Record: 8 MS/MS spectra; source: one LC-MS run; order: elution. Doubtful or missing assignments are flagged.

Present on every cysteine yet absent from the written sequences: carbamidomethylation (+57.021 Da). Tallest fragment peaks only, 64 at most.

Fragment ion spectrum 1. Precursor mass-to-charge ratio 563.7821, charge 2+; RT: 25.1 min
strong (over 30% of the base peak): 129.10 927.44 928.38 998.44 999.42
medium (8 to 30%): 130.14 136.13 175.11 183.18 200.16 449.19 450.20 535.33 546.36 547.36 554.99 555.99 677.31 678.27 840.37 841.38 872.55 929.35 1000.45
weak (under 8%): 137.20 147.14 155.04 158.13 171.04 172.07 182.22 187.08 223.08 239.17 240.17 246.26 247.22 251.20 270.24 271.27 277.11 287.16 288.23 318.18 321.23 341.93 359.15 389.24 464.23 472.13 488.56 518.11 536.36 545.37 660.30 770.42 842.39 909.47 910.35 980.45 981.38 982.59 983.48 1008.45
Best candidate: unidentified
Precursor neutral mass: 1125.550 Da

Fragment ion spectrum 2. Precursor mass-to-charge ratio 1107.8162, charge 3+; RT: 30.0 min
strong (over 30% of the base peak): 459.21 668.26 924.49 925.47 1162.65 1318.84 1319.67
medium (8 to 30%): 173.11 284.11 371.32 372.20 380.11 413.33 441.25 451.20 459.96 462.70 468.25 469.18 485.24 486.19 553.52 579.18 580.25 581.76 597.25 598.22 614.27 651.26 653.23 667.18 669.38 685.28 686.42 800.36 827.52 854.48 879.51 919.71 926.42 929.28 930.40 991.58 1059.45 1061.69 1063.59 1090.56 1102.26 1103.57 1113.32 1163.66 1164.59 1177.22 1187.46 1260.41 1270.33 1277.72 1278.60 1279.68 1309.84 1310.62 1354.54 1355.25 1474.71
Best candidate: AEGNNQAPGEEEEEEEEATN[+0.9840]THPPASLPSQK via the M+1 peak
Conf.: 0.90
Other contenders: none close
From protein: Chromogranin-A (CHGA, P10645)
Position in protein: 163-193
Precursor neutral mass: 3320.427 Da (M+1 peak)
Peaks accounted for: 173.11 [a2], 372.20 [b4], 441.25 [y4-H2O], 459.21 [y4], 468.25 [b5-H2O], 469.18 [b5-NH3], 486.19 [b5], 597.25 [b6-NH3], 598.22 [b6-NH3 13C], 614.27 [b6], 668.26 [b7-NH3], 669.38 [b7-NH3 13C], 685.28 [b7], 686.42 [b7 13C], 827.52 [y8], 854.48 [y16 2+], 879.51 [y24 3+], 924.49 [y9], 925.47 [y9 13C], 1061.69 [y10], 1103.57 [y20-H2O 2+], 1162.65 [y11], 1163.66 [y11 13C], 1177.22 [y21 2+], 1270.33 [y23 2+], 1277.72 [y12], 1278.60 [y12 13C], 1318.84 [y24 2+], 1354.54 [y25 2+]

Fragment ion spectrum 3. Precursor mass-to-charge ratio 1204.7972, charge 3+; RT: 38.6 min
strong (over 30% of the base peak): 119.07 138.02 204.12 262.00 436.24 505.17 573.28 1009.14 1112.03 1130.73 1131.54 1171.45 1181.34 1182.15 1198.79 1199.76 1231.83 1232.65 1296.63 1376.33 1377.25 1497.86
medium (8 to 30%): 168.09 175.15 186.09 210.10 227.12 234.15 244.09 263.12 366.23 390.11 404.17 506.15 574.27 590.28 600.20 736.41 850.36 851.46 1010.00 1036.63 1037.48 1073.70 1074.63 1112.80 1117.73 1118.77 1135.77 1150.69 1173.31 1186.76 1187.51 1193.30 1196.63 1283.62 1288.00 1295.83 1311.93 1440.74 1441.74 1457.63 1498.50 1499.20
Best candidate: TCQDINECETTNECREDEMCWNYHGGFR via the M+1 peak
Conf.: 0.35
Other contenders: TCQDINECETTNECREDEMCWN[+0.9840]YHGGFR 0.30; TCQDINECETTN[+0.9840]ECREDEMCWNYHGGFR 0.15
Precursor neutral mass: 3611.370 Da (M+1 peak)
Peaks accounted for for the leading candidate: 175.15 [y1], 234.15 [a2], 244.09 [b2-H2O], 262.00 [b2], 390.11 [b3], 436.24 [y4], 505.17 [b4], 506.15 [b4 13C], 573.28 [y5], 574.27 [y5 13C], 590.28 [a5], 600.20 [b5-H2O], 736.41 [y6], 850.36 [y7], 851.46 [y7 13C], 1009.14 [y15 2+], 1036.63 [y8 or y24 3+], 1073.70 [y16 2+], 1117.73 [y26 3+], 1130.73 [y17 2+], 1181.34 [y18 2+], 1196.63 [y9], 1198.79 [p-H2O 3+], 1231.83 [y19 2+], 1295.83 [y20 2+], 1376.33 [y21 2+], 1440.74 [y22 2+], 1497.86 [y23 2+]

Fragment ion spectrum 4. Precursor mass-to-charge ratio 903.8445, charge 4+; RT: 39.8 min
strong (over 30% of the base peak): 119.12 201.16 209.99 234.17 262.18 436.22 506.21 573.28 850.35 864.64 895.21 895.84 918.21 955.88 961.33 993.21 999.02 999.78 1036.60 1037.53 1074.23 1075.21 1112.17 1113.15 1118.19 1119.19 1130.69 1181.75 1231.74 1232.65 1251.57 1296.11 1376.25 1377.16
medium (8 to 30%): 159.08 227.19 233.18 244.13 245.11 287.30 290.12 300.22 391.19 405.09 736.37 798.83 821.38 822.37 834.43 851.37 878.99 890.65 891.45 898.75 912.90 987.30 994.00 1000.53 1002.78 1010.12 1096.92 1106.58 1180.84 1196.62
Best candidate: TCQ[+0.9840]DINECETTNECREDEMCWNYHGGFR
Conf.: 0.95
Other contenders: none close
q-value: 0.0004
From protein: EGF-containing fibulin-like extracellular matrix protein 1 (EFEMP1, Q12805)
Position in protein: 331-358
Precursor neutral mass: 3611.349 Da
Peaks accounted for: 159.08 [W immonium], 234.17 [a2], 244.13 [b2-H2O], 262.18 [b2], 287.30 [y5 2+], 391.19 [b3], 436.22 [y4], 506.21 [b4], 573.28 [y5], 736.37 [y6], 798.83 [b13 2+], 821.38 [y19 3+], 834.43 [a7], 850.35 [y7], 851.37 [y7 13C], 864.64 [y20 3+], 878.99 [b14 2+], 999.02 [y23 3+], 1036.60 [y8], 1037.53 [y8 13C], 1118.19 [y26 3+], 1130.69 [y17 2+], 1180.84 [y18 2+], 1196.62 [y9], 1231.74 [y19 2+], 1296.11 [y20 2+], 1376.25 [y21 2+]

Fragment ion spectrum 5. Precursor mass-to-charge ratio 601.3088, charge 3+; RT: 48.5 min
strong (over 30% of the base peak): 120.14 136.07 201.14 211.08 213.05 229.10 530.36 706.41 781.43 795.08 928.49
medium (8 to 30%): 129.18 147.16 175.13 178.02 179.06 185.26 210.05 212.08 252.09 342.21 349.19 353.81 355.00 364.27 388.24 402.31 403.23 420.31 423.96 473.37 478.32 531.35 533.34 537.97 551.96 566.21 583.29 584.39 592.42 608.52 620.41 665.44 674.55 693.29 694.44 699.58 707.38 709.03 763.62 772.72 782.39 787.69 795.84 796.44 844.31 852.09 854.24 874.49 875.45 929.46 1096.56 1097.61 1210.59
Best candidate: not identified
Precursor neutral mass: 1800.905 Da

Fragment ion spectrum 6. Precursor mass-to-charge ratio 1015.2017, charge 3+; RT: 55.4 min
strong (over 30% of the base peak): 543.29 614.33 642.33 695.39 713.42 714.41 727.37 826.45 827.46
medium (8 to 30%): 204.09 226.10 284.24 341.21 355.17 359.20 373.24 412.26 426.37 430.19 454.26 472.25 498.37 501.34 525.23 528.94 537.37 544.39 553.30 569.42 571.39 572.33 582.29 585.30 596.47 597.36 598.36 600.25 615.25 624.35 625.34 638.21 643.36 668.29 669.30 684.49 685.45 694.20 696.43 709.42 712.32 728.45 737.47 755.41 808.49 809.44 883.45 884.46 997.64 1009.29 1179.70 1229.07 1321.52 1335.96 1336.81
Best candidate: CNRAGKPVICATQMLESMIKKPRPTR via the M+1 peak
Conf.: 0.45
Other contenders: CN[+0.9840]RAGKPVICATQMLESMIKKPRPTR 0.15
The extra dalton could be deamidation or an isotope peak.
Precursor neutral mass: 3042.583 Da (M+1 peak)
Peaks accounted for for the leading candidate: 355.17 [y3-H2O], 373.24 [y3], 614.33 [b11 2+], 737.47 [y6-NH3], 883.45 [b8], 884.46 [b8 13C], 1335.96 [b23 2+]

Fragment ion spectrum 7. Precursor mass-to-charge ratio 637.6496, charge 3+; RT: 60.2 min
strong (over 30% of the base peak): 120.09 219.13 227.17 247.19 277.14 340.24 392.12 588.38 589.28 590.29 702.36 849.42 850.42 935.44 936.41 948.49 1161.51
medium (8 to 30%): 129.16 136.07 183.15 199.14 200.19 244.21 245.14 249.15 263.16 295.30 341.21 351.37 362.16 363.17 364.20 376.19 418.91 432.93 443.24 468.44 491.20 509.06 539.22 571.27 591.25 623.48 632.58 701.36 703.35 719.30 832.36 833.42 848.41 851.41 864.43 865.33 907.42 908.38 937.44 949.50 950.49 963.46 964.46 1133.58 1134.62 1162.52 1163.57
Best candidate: AQGFTEDTIVFLPQ[+0.9840]TDK
Conf.: 0.80
Other contenders: none close
Precursor neutral mass: 1909.927 Da
Peaks accounted for: 120.09 [F immonium], 129.16 [y1-H2O or b3 2+], 200.19 [b2], 245.14 [y2-NH3], 295.30 [y5 2+], 363.17 [y3], 376.19 [a4], 571.27 [y5-H2O], 589.28 [y5], 590.29 [y5 13C], 701.36 [b13-H2O 2+], 702.36 [y6], 703.35 [y6 13C], 832.36 [y7-NH3 or b8-H2O], 849.42 [y7], 850.42 [b8], 851.41 [b8 13C], 948.49 [y8], 949.50 [y8 13C], 963.46 [b9], 964.46 [b9 13C]

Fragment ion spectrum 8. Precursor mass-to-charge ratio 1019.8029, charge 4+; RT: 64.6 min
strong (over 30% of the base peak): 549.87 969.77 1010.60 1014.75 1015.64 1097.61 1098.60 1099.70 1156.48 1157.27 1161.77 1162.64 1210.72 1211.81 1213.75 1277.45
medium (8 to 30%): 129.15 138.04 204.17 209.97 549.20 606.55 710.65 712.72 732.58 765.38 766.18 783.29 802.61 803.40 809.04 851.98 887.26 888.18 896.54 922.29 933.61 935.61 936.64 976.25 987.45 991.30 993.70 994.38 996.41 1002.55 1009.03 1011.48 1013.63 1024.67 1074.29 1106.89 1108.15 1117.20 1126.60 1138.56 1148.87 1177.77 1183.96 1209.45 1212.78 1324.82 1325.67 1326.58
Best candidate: VTGWGNLKETWTANVGKGQPSVLQVVN[+0.9840]LPIVERPVCK via the M+1 peak
Conf.: 0.70
Other contenders: none close
Precursor neutral mass: 4075.182 Da (M+1 peak)
Peaks accounted for: 129.15 [y1-H2O], 809.04 [b23 3+], 887.26 [y7], 922.29 [b17 2+], 976.25 [y17 2+], 993.70 [b28 3+], 1014.75 [b19 2+], 1024.67 [y18 2+], 1074.29 [y29 3+], 1097.61 [y9], 1106.89 [b21 2+], 1117.20 [y20 2+], 1156.48 [b22 2+], 1210.72 [y10], 1211.81 [y33 3+]

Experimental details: Origin (species): Homo sapiens. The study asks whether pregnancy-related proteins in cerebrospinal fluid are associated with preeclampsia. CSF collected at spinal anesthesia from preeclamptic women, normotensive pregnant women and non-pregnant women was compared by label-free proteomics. CSF (1 mL) taken before anesthetic administration, centrifuged within one hour, stored at -80 °C; label-free LC-MS/MS on an Orbitrap Fusion Lumos. Sample details: material: cerebrospinal fluid. Digestion enzyme: trypsin. Fragmentation: HCD; instrument: Orbitrap Fusion Lumos. Fragment masses are of low resolution, good to about 0.5 m/z.